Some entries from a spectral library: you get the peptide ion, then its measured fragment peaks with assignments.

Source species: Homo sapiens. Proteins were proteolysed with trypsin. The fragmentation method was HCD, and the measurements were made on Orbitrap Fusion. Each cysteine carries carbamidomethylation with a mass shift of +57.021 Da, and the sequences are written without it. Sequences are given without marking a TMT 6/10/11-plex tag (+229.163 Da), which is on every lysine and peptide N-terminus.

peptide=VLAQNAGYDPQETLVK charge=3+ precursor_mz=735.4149
101.071   33 imm. Q
115.087   71
136.076   186 imm. Y
173.453   26
173.463   35
185.092   24 int(DP-CO)
193.097   29
198.124   60 int(PQ-CO)
213.087   33 int(DP)
226.119   358 int(PQ)
230.170   116 cleaved tag
243.109   25 int(QN)
258.108   33 int(QE)
279.097   35 int(YD)
297.120   24
301.243   30 a1
321.211   35
329.238   100 b1
336.119   34 int(GYD)
341.145   70 int(DPQ)
355.161   212 int(PQE)
376.276   590 y1
378.234   100
407.156   37 int(AGYD)
413.753   92
438.198   147
442.268   29
442.322   166 b2
456.209   74 int(PQET)
464.787   36 y6-H2O(2+)
470.188   47 int(DPQE)
474.342   36
475.344   835 y2
513.314   59 y7-H2O(2+)
513.360   246 b3
513.808   92 y7-NH3(2+)
522.319   172 y7(2+)
530.386   38
553.226   41
569.293   36 int(PQETL)
572.798   40
588.429   337 y3
641.419   335 b4
684.859   26
689.477   488 y4
727.467   37 a5
755.462   297 b5
758.889   27
798.505   32 a6
800.509   90 y5-H2O
818.520   368 y5
826.499   256 b6
866.494   70 b7-NH3
883.521   377 b7
929.553   65 y6-NH3
946.578   81 y6
1018.590   109 a8
1025.619   34 y7-H2O
1043.631   337 y7
1046.584   245 b8
1144.587   91 b9-NH3
1158.658   58 y8
1160.610   37
1161.610   999 b9
P(correct): 99%

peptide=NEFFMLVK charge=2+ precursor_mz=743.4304
120.081   69 imm. F
136.075   115
159.092   151
169.133   84
173.149   61
173.458   864
176.160   71
197.128   98
230.170   999 cleaved tag
247.108   71
344.213   180 b1
349.244   103
376.276   967 y1
377.239   332
445.260   164 a2
473.256   318 b2
475.344   204 y2
489.360   481
512.307   80
540.303   189
557.351   78
588.428   174 y3
592.330   103 a3
602.444   207
620.324   219 b3
638.372   125
641.349   263
656.419   70
675.439   148
694.374   162
719.469   208 y4
731.486   264
734.433   57
734.915   210 precursor-NH3(2+)
737.441   84
754.435   140
767.394   315 b4
844.571   144
857.444   103
866.541   268 y5
870.440   65 a5
883.475   350
898.433   382 b5
918.513   73
941.485   68
945.621   277
958.496   61
983.520   62 a6
996.557   212
1011.516   374 b6
1013.607   202 y6
1087.525   269
1108.682   221
1109.676   224
1110.575   222
1142.653   88 y7
1255.749   131
1256.688   167
1257.708   73
1326.787   233
1327.771   621
1328.729   838
1329.775   447
1331.751   388
P(correct): 99%

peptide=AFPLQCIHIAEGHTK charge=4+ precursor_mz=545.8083
101.071   94 imm. Q
110.071   584 imm. H
120.081   104 imm. F
133.043   116 imm. C(cam)
173.460   261
223.155   155 int(IH-CO)
230.170   191 cleaved tag
248.181   69
251.150   180 int(IH)
273.168   236
298.689   68 y3-H2O(2+)
301.207   90 b1
307.694   84 y3(2+)
327.201   115 y4-H2O(2+)
336.205   103 y4(2+)
374.547   73 y8(3+)
376.276   477 y1
393.739   78
411.181   120 int(CIH)
427.241   89 y6-H2O(2+)
436.246   148 y6(2+)
448.276   999 b2
459.312   136 y2-H2O
466.250   76
472.768   80
477.323   716 y2
483.782   111 y7-H2O(2+)
492.788   231 y7(2+)
523.311   164
537.299   68
541.304   396 precursor-H2O(4+)
541.554   372 precursor-NH3(4+)
552.312   116 y8-H2O(2+)
559.303   154
561.317   526 y8(2+)
572.323   80
584.828   79
598.826   322 b8(2+)
614.380   73 y3
617.860   130 y9(2+)
643.362   297
655.368   140 b9(2+)
658.413   598 b4
671.405   127 y4
672.396   75
688.871   77 y10-H2O(2+)
690.888   77 b10(2+)
691.393   133
697.875   257 y10(2+)
752.897   87 y11-H2O(2+)
753.391   171 y11-NH3(2+)
755.405   129 b11(2+)
756.450   125
761.906   67 y11(2+)
783.919   193 b12(2+)
786.472   296 b5
800.446   106 y5
801.436   87
855.493   106
870.487   67
871.485   416 y6
946.502   259 b6
984.570   120 y7
1059.585   185 b7
P(correct): 99%

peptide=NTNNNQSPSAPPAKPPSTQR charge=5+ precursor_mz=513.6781
110.071   63
157.097   46 int(SP-CO)
167.081   143 int(SP-H2O)
173.459   85
175.119   63 y1
185.092   76 int(SP)
230.170   181 cleaved tag
238.119   93
248.181   80
254.114   70
263.681   45
294.659   40 y5(2+)
298.210   36
312.207   195
343.185   155 y6(2+)
344.213   123 b1
377.171   32
385.685   61
394.198   67
404.244   43 y9(3+)
436.592   331 y10(3+)
445.261   93 b2
449.713   58
458.228   64
465.273   44
465.773   63
476.204   41
484.718   80
491.256   33 y4
493.230   118
493.469   100
493.669   82
493.871   39
497.072   68
497.272   41
501.744   75
521.814   113 y7(2+)
526.355   189 int(PAK)
557.333   152 y8(2+)
559.304   189 b3
576.271   38
585.275   36
588.310   238 y5
595.413   37
605.356   45
605.859   999 y9(2+)
623.408   130 int(PPAK)
640.346   36
654.386   496 y10(2+)
668.340   40 y6-NH3
673.347   167 b4
685.363   424 y6
689.904   52 y11(2+)
733.421   70 y12(2+)
781.945   63 y13(2+)
787.390   120 b5
878.529   34
915.449   130 b6
968.441   45
985.457   84 b7-NH3
1002.481   168 b7
1053.579   40
1055.594   41
1056.596   53
P(correct): 99%